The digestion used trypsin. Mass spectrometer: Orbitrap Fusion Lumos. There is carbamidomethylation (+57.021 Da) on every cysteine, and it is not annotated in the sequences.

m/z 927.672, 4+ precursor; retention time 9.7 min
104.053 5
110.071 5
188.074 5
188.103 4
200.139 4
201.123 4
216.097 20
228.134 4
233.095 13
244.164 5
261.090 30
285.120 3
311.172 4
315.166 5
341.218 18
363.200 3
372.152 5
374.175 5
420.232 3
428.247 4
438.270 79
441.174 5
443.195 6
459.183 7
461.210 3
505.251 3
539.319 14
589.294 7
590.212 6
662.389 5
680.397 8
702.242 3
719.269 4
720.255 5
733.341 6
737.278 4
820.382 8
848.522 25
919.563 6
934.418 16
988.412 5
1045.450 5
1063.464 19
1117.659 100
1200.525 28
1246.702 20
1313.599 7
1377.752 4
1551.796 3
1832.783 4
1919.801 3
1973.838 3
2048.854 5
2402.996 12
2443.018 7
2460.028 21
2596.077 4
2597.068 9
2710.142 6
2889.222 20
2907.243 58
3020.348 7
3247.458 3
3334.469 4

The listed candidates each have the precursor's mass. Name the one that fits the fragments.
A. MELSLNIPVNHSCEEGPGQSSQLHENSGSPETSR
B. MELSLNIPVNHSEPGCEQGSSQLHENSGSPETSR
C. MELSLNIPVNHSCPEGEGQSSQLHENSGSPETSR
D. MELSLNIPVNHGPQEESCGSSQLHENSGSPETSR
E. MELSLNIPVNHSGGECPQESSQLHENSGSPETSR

Option D: MELSLNIPVNHGPQEESCGSSQLHENSGSPETSR.

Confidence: firm
Assigned peaks: 104.053 -> M immonium | 110.071 -> H immonium | 188.103 -> SQ-CO internal | 200.139 -> LN-CO internal | 201.123 -> LS internal | 216.097 -> SQ internal | 228.134 -> LN internal | 233.095 -> a2 | 261.090 -> b2 | 311.172 -> PVN internal | 315.166 -> SLN internal | 341.218 -> LNI internal | 363.200 -> y3 | 374.175 -> b3 | 428.247 -> LSLN internal | 438.270 -> LNIP internal | 443.195 -> b4-H2O | 461.210 -> b4 | 505.251 -> PVNHG internal | 589.294 -> y5 | 733.341 -> y7 | 820.382 -> y8 | 934.418 -> y9 | 1045.450 -> y29^3 | 1063.464 -> y10 | 1200.525 -> y11 | 1313.599 -> y12 | 1832.783 -> y17 | 1919.801 -> y18 | 2048.854 -> y19 | 2402.996 -> y22 | 2443.018 -> y23-NH3 | 2460.028 -> y23 | 2597.068 -> y24 | 2889.222 -> y27-H2O | 2907.243 -> y27 | 3020.348 -> y28 | 3247.458 -> y30 | 3334.469 -> y31